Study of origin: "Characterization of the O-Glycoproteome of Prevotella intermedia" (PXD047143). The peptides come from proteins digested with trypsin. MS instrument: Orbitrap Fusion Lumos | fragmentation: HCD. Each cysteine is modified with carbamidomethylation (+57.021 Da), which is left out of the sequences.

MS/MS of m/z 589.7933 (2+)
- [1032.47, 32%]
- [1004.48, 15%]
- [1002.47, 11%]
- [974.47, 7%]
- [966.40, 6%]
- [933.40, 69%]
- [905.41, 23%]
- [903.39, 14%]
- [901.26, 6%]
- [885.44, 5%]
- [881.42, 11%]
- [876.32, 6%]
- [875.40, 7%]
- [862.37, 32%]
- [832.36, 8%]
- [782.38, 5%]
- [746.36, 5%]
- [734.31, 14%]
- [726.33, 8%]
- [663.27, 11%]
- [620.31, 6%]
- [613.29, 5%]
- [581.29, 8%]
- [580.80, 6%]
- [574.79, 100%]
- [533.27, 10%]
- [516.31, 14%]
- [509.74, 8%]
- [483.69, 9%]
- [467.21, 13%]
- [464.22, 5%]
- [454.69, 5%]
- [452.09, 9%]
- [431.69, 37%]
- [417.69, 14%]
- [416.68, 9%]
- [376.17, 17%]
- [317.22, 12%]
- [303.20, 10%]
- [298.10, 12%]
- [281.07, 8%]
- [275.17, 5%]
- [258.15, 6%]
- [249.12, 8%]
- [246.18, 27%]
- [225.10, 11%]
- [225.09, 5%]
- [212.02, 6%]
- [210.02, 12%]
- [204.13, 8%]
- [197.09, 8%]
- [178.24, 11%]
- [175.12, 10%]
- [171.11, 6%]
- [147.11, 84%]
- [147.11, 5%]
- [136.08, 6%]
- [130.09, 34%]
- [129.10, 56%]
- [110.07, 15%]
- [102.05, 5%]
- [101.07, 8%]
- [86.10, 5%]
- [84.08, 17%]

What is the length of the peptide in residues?
Length: 10 residues.

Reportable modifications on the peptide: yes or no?
Yep: an acetaldehyde adduct on the N-terminus.

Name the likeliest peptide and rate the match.
[+26.0157]-SYRDDAQAVK 0.85 or something else 0.15

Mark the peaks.
* 84.08 = K-NH3 immonium
* 101.07 = Q immonium
* 129.10 = y1-H2O+
* 130.09 = y1-NH3+
* 136.08 = Y immonium
* 147.11 = y1+
* 171.11 = internal-AV
* 246.18 = y2+
* 249.12 = a2+
* 317.22 = y3+
* 431.69 = b7++
* 467.21 = b8++
* 516.31 = y5+
* 533.27 = y9++
* 663.27 = b5+
* 734.31 = b6+
* 746.36 = y7+
* 862.37 = b7+
* 885.44 = y8-NH3+
* 905.41 = a8+
* 933.40 = b8+
* 1004.48 = a9+
* 1032.47 = b9+

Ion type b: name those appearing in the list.
b5, b6, b7, b8 and b9.

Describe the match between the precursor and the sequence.
The theoretical m/z is 589.7937, which gives an error of -0.6 ppm.

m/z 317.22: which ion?
m/z 317.22 represents y3+, namely the last 3 residues (AVK), charge 1+.